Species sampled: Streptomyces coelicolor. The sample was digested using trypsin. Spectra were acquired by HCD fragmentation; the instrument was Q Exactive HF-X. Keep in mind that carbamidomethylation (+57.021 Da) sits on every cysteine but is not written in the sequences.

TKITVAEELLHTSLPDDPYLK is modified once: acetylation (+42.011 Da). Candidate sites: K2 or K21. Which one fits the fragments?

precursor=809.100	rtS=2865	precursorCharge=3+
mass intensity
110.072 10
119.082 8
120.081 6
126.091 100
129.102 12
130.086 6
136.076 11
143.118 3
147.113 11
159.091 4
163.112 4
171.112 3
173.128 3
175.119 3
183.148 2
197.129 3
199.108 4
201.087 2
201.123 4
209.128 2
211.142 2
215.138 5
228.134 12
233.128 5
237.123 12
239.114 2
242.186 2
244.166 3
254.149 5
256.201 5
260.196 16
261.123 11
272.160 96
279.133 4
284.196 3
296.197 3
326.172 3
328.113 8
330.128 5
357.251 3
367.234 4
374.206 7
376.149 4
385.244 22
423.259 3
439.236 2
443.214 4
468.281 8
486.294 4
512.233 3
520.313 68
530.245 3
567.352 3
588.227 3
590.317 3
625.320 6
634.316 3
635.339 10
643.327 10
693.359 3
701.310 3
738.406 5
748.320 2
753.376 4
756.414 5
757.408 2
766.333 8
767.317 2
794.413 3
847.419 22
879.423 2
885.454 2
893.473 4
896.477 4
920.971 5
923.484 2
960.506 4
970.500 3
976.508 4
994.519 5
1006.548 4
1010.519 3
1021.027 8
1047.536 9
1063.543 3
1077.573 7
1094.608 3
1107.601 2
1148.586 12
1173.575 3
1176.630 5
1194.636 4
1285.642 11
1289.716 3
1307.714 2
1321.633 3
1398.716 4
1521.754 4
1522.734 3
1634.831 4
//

K2 accounts for b2 at 272.160, y4 at 520.313 and y7 at 847.419, which K21 cannot do. The site is K2: TK[+42.0106]ITVAEELLHTSLPDDPYLK.

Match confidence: confident, 99%
Identified fragments: 110.072 -> immonium H; 126.091 -> immonium K(ac)-NH3; 129.102 -> y1-H2O; 130.086 -> y1-NH3; 136.076 -> immonium Y; 143.118 -> immonium K(ac); 147.113 -> y1; 171.112 -> internal-VA; 173.128 -> internal-TV-CO; 183.148 -> internal-LP-CO; 197.129 -> internal-IT-H2O; 201.087 -> internal-AE; 201.123 -> internal-TV; 211.142 -> internal-LP; 215.138 -> internal-IT; 233.128 -> internal-PY-CO; 239.114 -> internal-HT; 242.186 -> y2-H2O; 244.166 -> a2; 254.149 -> b2-H2O; 256.201 -> internal-K[+42.0106]I-CO; 260.196 -> y2; 261.123 -> internal-PY; 272.160 -> b2; 284.196 -> internal-K[+42.0106]I; 326.172 -> internal-LPD; 328.113 -> internal-PDD; 330.128 -> internal-AEE; 357.251 -> a3; 367.234 -> b3-H2O; 374.206 -> internal-PYL; 376.149 -> internal-DPY; 385.244 -> b3; 423.259 -> y3; 443.214 -> internal-AEEL; 468.281 -> b4-H2O; 486.294 -> b4; 520.313 -> y4; 567.352 -> b5-H2O; 588.227 -> internal-PDDPY; 634.316 -> y11-H2O(2+); 635.339 -> y5; 643.327 -> y11(2+); 701.310 -> internal-PDDPYL; 756.414 -> y13(2+); 847.419 -> y7; 885.454 -> y15(2+); 896.477 -> b8-H2O; 920.971 -> y16(2+); 960.506 -> y8; 970.500 -> y17(2+); 1021.027 -> y18(2+); 1047.536 -> y9; 1077.573 -> y19(2+); 1148.586 -> y10; 1285.642 -> y11; 1398.716 -> y12